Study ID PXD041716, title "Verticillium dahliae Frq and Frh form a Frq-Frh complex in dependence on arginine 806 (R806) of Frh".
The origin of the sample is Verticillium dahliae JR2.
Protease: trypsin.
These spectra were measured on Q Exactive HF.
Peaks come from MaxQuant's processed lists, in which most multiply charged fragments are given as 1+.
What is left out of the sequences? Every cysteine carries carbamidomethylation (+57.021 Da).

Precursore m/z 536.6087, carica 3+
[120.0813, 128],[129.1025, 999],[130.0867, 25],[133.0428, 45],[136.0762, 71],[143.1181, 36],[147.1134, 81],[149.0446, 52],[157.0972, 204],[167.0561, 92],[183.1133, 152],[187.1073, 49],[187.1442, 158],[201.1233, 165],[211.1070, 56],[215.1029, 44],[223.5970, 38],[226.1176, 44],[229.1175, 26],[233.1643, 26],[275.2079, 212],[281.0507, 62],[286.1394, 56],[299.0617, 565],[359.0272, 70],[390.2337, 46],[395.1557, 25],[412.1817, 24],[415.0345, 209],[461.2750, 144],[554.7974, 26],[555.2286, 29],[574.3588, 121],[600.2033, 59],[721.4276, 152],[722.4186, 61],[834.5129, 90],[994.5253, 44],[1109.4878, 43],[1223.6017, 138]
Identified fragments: 120.0813 imm. F, 129.1025 a2, 130.0867 y1-17, 133.0428 imm. C(cam), 147.1134 y1, 157.0972 b2, 187.1073 y3-17^2, 201.1233 int VE-28, 211.1070 int VE-18, 215.1029 int VD, 229.1175 int VE, 275.2079 y2, 286.1394 b3, 390.2337 y3, 461.2750 y4, 554.7974 y9^2, 574.3588 y5, 721.4276 y6, 834.5129 y7, 994.5253 y8, 1223.6017 y10
Likeliest peptide: GVEVDNCLFIADKK
P(correct): 99%
Theoretical neutral mass: 1606.8025 Da | Explained intensity: 61% | Bond coverage: 12 of 13 | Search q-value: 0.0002 | Neutral mass: 1606.804 Da